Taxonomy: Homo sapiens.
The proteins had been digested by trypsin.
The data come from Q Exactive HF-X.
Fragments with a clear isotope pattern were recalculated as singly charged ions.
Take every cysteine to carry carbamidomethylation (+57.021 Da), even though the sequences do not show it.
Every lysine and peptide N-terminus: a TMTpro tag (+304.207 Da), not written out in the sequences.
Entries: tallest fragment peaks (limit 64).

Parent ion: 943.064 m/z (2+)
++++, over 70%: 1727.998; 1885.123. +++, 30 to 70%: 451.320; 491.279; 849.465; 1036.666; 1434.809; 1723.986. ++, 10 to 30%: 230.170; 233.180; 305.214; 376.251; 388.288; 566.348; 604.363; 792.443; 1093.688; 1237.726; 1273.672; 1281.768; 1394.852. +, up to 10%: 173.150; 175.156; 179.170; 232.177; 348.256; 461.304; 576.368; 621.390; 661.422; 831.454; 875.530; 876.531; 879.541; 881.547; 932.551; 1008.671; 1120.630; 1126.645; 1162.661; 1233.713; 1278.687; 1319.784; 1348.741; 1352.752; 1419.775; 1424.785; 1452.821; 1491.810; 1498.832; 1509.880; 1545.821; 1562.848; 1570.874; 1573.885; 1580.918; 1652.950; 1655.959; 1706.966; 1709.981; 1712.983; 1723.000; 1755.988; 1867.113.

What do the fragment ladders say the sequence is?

A precursor at m/z 943.064 with charge 2+ means a neutral mass of 1884.113 Da.

y-ion series, C-terminus onward, starting at 19.018 (water plus a proton):
y1 451.320: +432.302 = K(+304.21)
y2 566.348: +115.028 = D
y4 792.443: +226.095 = a gap that may be E + P (this step gives no order)
y5 849.465: +57.022 = G
y6 1281.768: +432.303 = K(+304.21)
y7 1394.852: +113.084 = L/I
y8 1509.880: +115.028 = D
Going from the last y ion to the whole peptide (MH+): 375.24 = A with the terminal +304.21

Series: b; read from: N-terminus; start: a proton (1.007):
b1 376.251: +375.244 = A with the terminal +304.21
b2 491.279: +115.028 = D
b3 604.363: +113.084 = L/I
b4 1036.666: +432.303 = K(+304.21)
b5 1093.688: +57.022 = G
b7 1319.784: +226.096 = a gap that may be E + P (this step gives no order)
b8 1434.809: +115.025 = D
MH+ - H2O - last b ion: 432.30 = K(+304.21)

Together the steps give ADLKG<gap 226.096>DK, with each open stretch written as its mass. Any L could be I.

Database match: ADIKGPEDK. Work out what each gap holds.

226.096 Da is PE, whose residues add up to 226.095.
The whole peptide comes to 1884.114 Da, against 1884.113 measured.

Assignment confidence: 99%
Matched peaks: 305.214: whole tag, 348.256: a1, 376.251: b1, 451.320: y1, 491.279: b2, 566.348: y2, 576.368: a3, 604.363: b3, 661.422: internal DIK, 792.443: y4, 831.454: y5-18, 849.465: y5, 1008.671: a4, 1036.666: b4, 1093.688: b5, 1281.768: y6, 1319.784: b7, 1394.852: y7, 1434.809: b8, 1509.880: y8, 1885.123: precursor